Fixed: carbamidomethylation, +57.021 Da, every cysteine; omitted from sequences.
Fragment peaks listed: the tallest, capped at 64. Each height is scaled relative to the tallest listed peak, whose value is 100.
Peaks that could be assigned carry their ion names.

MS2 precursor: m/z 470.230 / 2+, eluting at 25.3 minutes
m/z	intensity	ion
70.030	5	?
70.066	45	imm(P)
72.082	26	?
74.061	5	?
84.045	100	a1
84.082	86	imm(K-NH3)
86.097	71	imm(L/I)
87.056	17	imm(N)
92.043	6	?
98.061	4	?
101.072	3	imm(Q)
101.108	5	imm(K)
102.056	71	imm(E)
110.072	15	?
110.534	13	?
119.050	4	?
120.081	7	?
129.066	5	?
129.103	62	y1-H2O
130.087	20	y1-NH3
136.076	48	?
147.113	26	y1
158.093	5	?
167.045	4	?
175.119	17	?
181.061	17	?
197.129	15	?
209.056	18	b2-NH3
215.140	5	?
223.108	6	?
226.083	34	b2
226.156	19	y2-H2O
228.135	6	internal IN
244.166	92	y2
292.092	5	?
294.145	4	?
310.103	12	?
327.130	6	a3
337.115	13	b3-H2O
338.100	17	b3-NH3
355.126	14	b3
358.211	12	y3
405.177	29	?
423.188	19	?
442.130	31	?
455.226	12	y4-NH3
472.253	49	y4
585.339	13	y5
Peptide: [Gln->pyro-Glu]-QNEINNPK
P(correct): 0.99
Modified residues: cyclisation to pyroglutamate on the N-terminus | Molecular formula: C39H62N12O15 | Monoisotopic mass: 938.4458 Da | Share of listed intensity explained: 73% | Bond coverage: 6 of 7 | Protein match: Splicing factor 3A subunit 1 (SF3A1, Q15459) | Taxon: Homo sapiens | Observed mass: 938.445 Da

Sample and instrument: The sample derives from Homo sapiens. Sample conditions: strain: Flp-In T-REx HEK293; material: cell lysate; genotype: stable expression of EGFP-CALCOCO1; treatment: bait: EGFP-CALCOCO1; extract: GFP immunoprecipitate. Proteolysis was carried out with trypsin. Data were collected with HCD fragmentation on Q Exactive.